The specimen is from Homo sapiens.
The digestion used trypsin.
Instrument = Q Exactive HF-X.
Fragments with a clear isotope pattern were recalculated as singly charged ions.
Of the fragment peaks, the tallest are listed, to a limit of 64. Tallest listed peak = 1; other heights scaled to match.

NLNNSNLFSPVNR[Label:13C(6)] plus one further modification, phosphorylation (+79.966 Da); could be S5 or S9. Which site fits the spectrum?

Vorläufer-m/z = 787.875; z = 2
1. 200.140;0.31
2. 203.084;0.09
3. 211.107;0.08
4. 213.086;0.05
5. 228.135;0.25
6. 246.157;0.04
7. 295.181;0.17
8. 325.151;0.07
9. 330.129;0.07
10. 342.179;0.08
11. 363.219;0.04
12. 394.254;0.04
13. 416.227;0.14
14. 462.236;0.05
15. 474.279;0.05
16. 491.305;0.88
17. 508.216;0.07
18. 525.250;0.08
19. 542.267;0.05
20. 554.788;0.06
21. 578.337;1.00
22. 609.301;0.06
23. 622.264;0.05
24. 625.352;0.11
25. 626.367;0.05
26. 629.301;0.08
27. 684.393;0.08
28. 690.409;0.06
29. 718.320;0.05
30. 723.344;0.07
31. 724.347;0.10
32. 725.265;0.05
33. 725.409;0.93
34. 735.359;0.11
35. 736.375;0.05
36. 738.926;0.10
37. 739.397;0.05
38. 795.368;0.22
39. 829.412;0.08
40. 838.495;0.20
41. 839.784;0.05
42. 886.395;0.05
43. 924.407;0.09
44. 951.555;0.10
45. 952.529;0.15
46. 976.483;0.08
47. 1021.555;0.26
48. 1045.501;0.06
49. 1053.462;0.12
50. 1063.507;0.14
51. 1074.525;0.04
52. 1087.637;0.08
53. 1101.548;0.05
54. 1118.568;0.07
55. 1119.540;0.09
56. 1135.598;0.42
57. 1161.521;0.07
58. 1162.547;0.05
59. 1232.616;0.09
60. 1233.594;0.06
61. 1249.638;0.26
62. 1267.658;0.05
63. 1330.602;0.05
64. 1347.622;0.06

Ion evidence (y5 at 578.337, y6 at 725.409 and y7 at 838.495) fits S5, not S9. The modification is placed on S5, which gives NLNNS[Phospho]NLFSPVNR[Label:13C(6)].

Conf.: 0.99
Fragment ions: 200.140 = a2, 211.107 = b2-NH3, 228.135 = b2, 295.181 = y2, 325.151 = b3-NH3, 342.179 = b3, 394.254 = y3, 462.236 = int. NLFS, 474.279 = y4-NH3, 491.305 = y4, 525.250 = b5-H3PO4, 578.337 = y5, 725.409 = y6, 838.495 = y7, 952.529 = y8, 1021.555 = y9-H3PO4, 1119.540 = y9, 1135.598 = y10-H3PO4, 1233.594 = y10, 1249.638 = y11-H3PO4, 1330.602 = y11-NH3, 1347.622 = y11